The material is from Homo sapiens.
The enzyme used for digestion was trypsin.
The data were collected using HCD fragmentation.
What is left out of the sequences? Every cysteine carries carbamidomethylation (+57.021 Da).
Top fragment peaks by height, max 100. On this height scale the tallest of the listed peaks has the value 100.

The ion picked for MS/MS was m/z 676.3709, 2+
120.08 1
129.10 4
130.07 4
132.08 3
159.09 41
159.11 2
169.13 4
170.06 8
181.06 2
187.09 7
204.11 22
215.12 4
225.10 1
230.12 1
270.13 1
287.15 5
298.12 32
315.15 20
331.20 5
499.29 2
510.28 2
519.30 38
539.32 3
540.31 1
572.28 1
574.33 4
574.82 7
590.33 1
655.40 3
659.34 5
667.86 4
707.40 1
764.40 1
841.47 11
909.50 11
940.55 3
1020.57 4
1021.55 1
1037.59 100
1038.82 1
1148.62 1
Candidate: WQPVWRPAPSK
Chance of being right: 0.99
Backbone bonds with an ion: 6 of 10
Organism: Homo sapiens
Observed mass: 1350.727 Da
Residues whose order the peaks leave open: W1-Q2, P7-A8, P9-K11
Interpreted peaks: 1037.59 y9, 159.09 imm(W), 519.30 y9^2+, 298.12 b2-NH3, 315.15 b2, 841.47 y7, 574.82 y10-NH3^2+, 287.15 a2, 331.20 y3, 574.33 y10-H2O^2+, 129.10 y1-H2O, 667.86 p-NH3^2+, 1020.57 y9-NH3, 655.40 y6, 940.55 y8, 499.29 y5, 1021.55 b8, 1148.62 y10-NH3